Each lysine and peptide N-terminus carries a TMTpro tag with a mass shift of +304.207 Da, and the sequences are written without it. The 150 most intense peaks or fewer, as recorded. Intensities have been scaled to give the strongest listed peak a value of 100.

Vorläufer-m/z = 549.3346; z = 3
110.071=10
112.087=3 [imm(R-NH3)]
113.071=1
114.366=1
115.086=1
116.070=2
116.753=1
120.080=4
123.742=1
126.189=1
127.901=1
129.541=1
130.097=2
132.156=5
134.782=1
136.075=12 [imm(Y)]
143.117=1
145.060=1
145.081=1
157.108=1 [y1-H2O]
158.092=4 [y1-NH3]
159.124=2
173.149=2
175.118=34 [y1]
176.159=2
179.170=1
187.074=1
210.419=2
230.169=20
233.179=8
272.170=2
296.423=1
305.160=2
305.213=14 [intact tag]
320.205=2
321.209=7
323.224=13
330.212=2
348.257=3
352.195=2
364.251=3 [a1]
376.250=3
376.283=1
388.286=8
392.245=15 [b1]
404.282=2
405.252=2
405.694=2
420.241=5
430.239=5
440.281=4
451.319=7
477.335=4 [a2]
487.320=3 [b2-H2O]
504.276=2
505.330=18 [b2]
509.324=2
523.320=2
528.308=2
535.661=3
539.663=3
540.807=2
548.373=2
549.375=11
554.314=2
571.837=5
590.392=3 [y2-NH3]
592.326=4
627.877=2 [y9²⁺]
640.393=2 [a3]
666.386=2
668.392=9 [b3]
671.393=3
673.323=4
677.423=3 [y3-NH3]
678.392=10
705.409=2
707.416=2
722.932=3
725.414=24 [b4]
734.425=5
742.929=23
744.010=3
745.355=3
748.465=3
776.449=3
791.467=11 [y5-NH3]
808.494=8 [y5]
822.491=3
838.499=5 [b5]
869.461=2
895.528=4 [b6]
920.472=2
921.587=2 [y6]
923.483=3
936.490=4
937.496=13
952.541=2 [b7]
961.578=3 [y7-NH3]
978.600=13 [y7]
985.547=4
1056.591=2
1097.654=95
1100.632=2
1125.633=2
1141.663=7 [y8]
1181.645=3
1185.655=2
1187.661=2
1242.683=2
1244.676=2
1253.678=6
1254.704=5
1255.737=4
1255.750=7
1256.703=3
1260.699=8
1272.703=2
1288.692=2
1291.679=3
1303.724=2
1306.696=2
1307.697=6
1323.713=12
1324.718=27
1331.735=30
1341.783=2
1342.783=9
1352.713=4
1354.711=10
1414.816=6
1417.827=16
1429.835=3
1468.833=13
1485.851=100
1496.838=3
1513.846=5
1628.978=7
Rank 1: SLYGLGGSKR - 99%
Cleavages seen: 8 of 9 | Neutral mass: 1644.982 Da | Order taken from the database: S8-K9

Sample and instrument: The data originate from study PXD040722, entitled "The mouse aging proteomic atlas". Sample organism: Mus musculus. The digestion used trypsin. Spectra were acquired on Orbitrap Fusion Lumos.